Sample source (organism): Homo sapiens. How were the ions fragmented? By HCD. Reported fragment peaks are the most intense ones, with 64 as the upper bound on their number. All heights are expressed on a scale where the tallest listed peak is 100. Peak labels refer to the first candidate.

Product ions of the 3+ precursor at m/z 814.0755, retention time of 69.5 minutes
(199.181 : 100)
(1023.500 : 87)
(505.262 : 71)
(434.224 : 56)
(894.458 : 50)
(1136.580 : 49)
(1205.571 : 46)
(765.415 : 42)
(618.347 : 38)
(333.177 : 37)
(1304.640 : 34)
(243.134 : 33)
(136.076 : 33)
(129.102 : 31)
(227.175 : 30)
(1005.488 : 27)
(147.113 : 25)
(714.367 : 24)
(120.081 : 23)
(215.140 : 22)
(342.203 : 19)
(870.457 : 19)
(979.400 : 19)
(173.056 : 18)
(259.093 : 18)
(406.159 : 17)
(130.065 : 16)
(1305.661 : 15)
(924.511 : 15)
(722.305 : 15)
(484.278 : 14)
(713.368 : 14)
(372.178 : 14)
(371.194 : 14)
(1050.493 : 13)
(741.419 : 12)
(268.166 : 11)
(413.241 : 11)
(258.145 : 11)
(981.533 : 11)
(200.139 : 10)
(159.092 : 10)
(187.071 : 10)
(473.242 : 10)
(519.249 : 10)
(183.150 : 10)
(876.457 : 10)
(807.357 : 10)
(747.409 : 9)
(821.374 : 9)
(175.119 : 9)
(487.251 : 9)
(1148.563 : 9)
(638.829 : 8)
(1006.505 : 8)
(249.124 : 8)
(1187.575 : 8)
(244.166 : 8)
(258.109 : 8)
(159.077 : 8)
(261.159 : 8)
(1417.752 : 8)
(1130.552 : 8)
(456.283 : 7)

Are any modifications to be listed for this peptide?
Yes, it carries deamidation on N10.

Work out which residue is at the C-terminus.
It is lysine (K).

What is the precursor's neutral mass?
Computed: 2439.205 Da. Method: (m/z − 1.00728) × 3.

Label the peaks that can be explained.
ion	m/z
y1	147.113
y3	333.177
y4	434.224
y5	505.262
y6	618.347
y7	765.415
y8	894.458
y9	1023.500
y10	1136.580
b2	227.175
b3	342.203
b4	413.241
b5	484.278
b7	741.419
b8	870.457
b11	1205.571
b12	1304.640
y1-H2O	129.102
y2-H2O	258.145
y5-H2O	487.251
y7-H2O	747.409
y9-H2O	1005.488
a2	199.181
a5	456.283
int(TG)	159.077
int(N[+0.9840]G)	173.056
int(DA)	187.071
int(AK)	200.139
int(IE-CO)	215.140
int(IE)	243.134
int(DAA)	258.109
int(EE)	259.093
int(FL)	261.159
int(IDAA)	371.194
int(IEE)	372.178
int(EEF)	406.159
int(IEEF)	519.249
imm(F)	120.081
imm(Y)	136.076

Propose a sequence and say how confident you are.
LIDAAKEEYN[+0.9840]GVIEEFLATGEK
Estimated confidence: firm
Close rivals: -

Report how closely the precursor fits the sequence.
m/z (calc) = 814.0758; error = -0.4 ppm.

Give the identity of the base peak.
The ion observed at m/z 199.181 is a2. It represents the first 2 residues (LI), charge 1+, minus CO.

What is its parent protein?
Aminopeptidase B (RNPEP, Q9H4A4), residues 255 to 276.

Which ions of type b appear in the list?
b2, b3, b4, b5, b7, b8, b11 and b12.